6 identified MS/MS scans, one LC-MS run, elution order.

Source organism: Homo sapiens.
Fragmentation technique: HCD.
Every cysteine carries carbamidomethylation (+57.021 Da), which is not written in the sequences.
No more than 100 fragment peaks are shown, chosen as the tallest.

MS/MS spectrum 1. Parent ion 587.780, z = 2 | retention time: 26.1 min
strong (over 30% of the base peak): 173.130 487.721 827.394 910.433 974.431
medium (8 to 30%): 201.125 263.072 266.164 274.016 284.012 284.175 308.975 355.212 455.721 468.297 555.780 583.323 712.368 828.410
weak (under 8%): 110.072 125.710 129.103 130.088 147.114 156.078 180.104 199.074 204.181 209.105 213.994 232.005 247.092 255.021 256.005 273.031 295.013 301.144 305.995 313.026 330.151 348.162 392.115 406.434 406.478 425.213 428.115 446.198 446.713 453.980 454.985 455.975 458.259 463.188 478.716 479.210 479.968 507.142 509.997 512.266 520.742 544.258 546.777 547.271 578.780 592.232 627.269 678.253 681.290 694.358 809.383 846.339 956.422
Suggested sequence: SLM[Oxidation]DEDIAHK
Assignment confidence: 0.99
Residues whose order the peaks leave open: none
What each peak is:
- 110.072: immonium H
- 129.103: y1-H2O
- 130.088: y1-NH3
- 147.114: y1
- 173.130: a2
- 201.125: b2
- 209.105: int AH
- 263.072: int M[Oxidation]D
- 266.164: y2-H2O
- 284.175: y2
- 330.151: b3-H2O
- 348.162: b3
- 355.212: y3
- 392.115: int M[Oxidation]DE
- 455.721: y8-CH4SO 2+
- 463.188: b4
- 468.297: y4
- 478.716: y8-H2O 2+
- 479.210: y8-NH3 2+
- 487.721: y8 2+
- 507.142: int M[Oxidation]DED
- 512.266: y9-CH4SO 2+
- 544.258: y9 2+
- 555.780: prec-CH4SO 2+
- 583.323: y5
- 592.232: b5
- 694.358: y6-H2O
- 712.368: y6
- 809.383: y7-H2O
- 827.394: y7
- 910.433: y8-CH4SO
- 956.422: y8-H2O
- 974.431: y8

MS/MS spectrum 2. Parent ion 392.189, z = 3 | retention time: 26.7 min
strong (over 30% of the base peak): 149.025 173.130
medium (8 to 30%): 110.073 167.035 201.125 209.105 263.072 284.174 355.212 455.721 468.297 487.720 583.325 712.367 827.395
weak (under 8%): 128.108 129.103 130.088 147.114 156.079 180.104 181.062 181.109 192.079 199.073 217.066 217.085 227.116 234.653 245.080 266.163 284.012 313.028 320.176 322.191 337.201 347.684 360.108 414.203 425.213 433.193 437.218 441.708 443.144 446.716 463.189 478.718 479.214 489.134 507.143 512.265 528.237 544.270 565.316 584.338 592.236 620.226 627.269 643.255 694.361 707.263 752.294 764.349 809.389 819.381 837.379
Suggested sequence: SLM[Oxidation]DEDIAHK
Assignment confidence: 0.99
Residues whose order the peaks leave open: S1-L2
What each peak is:
- 110.073: immonium H
- 129.103: y1-H2O
- 130.088: y1-NH3
- 147.114: y1
- 173.130: a2
- 181.109: int AH-CO
- 201.125: b2
- 209.105: int AH
- 217.085: int DE-CO
- 234.653: y4 2+
- 245.080: int DE
- 263.072: int M[Oxidation]D
- 266.163: y2-H2O
- 284.174: y2
- 322.191: int IAH
- 337.201: y3-H2O
- 347.684: y6-H2O 2+
- 355.212: y3
- 360.108: int DED
- 414.203: y7 2+
- 437.218: int DIAH
- 455.721: y8-CH4SO 2+
- 463.189: b4
- 468.297: y4
- 478.718: y8-H2O 2+
- 487.720: y8 2+
- 507.143: int M[Oxidation]DED
- 528.237: b5-CH4SO
- 565.316: y5-H2O
- 583.325: y5
- 592.236: b5
- 694.361: y6-H2O
- 707.263: b6
- 712.367: y6
- 809.389: y7-H2O
- 827.395: y7

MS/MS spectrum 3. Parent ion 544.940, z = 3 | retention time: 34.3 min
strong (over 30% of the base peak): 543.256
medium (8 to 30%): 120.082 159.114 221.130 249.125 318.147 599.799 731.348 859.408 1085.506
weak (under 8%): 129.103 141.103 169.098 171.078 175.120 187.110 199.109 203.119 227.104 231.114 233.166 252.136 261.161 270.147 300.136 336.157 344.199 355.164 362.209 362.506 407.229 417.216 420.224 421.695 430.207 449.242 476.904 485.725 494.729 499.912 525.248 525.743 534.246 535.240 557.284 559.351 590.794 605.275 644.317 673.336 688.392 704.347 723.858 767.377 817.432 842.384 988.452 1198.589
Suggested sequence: VSTFLPEQSSHGTSR
Assignment confidence: 0.99
Residues whose order the peaks leave open: G12-S14
What each peak is:
- 120.082: immonium F
- 159.114: a2
- 169.098: b2-H2O
- 175.120: y1
- 187.110: b2
- 199.109: int PE-CO
- 221.130: int TF-CO
- 227.104: int PE
- 231.114: int TF-H2O
- 233.166: int FL-CO
- 249.125: int TF
- 261.161: int FL
- 270.147: b3-H2O
- 318.147: int STF-H2O
- 336.157: int STF
- 344.199: int TFL-H2O
- 355.164: int PEQ
- 362.209: int TFL
- 417.216: b4-H2O
- 420.224: y4
- 421.695: y8-NH3 2+
- 430.207: y8 2+
- 449.242: int STFL
- 485.725: y9-H2O 2+
- 494.729: y9 2+
- 534.246: y10-H2O 2+
- 543.256: y10 2+
- 557.284: y5
- 590.794: y11-H2O 2+
- 599.799: y11 2+
- 644.317: y6
- 673.336: y12 2+
- 723.858: y13 2+
- 731.348: y7
- 767.377: y14 2+
- 842.384: y8-NH3
- 859.408: y8
- 988.452: y9
- 1085.506: y10
- 1198.589: y11

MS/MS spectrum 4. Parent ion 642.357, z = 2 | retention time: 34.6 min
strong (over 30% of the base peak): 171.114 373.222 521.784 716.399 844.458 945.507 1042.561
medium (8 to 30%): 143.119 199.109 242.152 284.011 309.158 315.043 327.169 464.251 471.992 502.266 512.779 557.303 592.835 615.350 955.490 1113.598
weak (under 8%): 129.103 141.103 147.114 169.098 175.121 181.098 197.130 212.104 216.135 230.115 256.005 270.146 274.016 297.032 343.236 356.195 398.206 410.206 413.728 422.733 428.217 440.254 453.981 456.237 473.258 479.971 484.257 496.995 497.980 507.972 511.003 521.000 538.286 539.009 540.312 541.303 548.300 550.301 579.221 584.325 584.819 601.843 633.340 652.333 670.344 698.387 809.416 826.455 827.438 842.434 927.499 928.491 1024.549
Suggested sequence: GLAPTQTLEPTR
Assignment confidence: 0.99
Residues whose order the peaks leave open: G1-L2, P10-T11
What each peak is:
- 141.103: int AP-CO
- 143.119: a2
- 169.098: int AP
- 171.114: b2
- 175.121: y1
- 181.098: int PT-H2O
- 199.109: int PT
- 212.104: int TQ-H2O
- 230.115: int TQ
- 242.152: b3
- 270.146: int APT
- 309.158: int PTQ-H2O
- 327.169: int PTQ
- 356.195: y3-NH3
- 373.222: y3
- 398.206: int APTQ
- 413.728: y7-H2O 2+
- 422.733: y7 2+
- 428.217: int PTQT
- 440.254: b5
- 464.251: y8-H2O 2+
- 473.258: y8 2+
- 484.257: y4-H2O
- 502.266: y4
- 512.779: y9-H2O 2+
- 521.784: y9 2+
- 541.303: int PTQTL
- 548.300: y10-H2O 2+
- 550.301: b6-H2O
- 557.303: y10 2+
- 615.350: y5
- 652.333: b7-NH3
- 670.344: int PTQTLE
- 698.387: y6-H2O
- 716.399: y6
- 826.455: y7-H2O
- 827.438: y7-NH3
- 844.458: y7
- 927.499: y8-H2O
- 945.507: y8
- 1024.549: y9-H2O
- 1042.561: y9
- 1113.598: y10

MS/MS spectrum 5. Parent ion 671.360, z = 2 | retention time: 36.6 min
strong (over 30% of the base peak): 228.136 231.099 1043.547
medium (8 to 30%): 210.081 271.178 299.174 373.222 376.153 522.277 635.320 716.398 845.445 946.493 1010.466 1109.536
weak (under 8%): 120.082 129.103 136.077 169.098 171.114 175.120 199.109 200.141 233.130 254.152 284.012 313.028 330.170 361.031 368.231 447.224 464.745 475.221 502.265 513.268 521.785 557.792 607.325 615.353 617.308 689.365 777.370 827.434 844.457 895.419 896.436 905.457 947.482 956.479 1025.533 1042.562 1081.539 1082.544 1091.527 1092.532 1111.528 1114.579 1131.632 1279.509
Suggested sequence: GGLAPTQ[Deamidated]TLEPTR
Assignment confidence: 0.99
Residues whose order the peaks leave open: G1-L3, P11-T12
What each peak is:
- 169.098: int AP
- 171.114: int GL
- 175.120: y1
- 199.109: int PT
- 200.141: a3
- 228.136: b3
- 231.099: int TQ[Deamidated]
- 271.178: a4
- 299.174: b4
- 373.222: y3
- 464.745: y8-H2O 2+
- 502.265: y4
- 513.268: y9-H2O 2+
- 522.277: y9 2+
- 557.792: y10 2+
- 615.353: y5
- 716.398: y6
- 827.434: y7-H2O
- 845.445: y7
- 946.493: y8
- 1025.533: y9-H2O
- 1043.547: y9
- 1114.579: y10

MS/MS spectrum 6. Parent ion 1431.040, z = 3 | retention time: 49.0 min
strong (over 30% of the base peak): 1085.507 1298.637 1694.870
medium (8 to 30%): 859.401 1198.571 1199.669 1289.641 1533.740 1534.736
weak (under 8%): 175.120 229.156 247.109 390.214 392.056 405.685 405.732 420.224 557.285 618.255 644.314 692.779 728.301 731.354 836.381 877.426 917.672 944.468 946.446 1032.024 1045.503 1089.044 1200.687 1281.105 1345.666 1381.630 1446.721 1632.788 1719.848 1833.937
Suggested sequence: LEMGGLAPTQTLEPTREYQNTQLSVSTFLPEQSSHGTSR
Assignment confidence: 0.90
Residues whose order the peaks leave open: L1-R16, E17-L23, P30-E31, G36-S38
What each peak is:
- 175.120: y1
- 420.224: y4
- 557.285: y5
- 644.314: y6
- 731.354: y7
- 859.401: y8
- 1085.507: y10
- 1198.571: y11
- 1289.641: y23-H2O 2+
- 1298.637: y23 2+
- 1345.666: y12
- 1446.721: y13
- 1533.740: y14
- 1534.736: y14 13C
- 1632.788: y15
- 1719.848: y16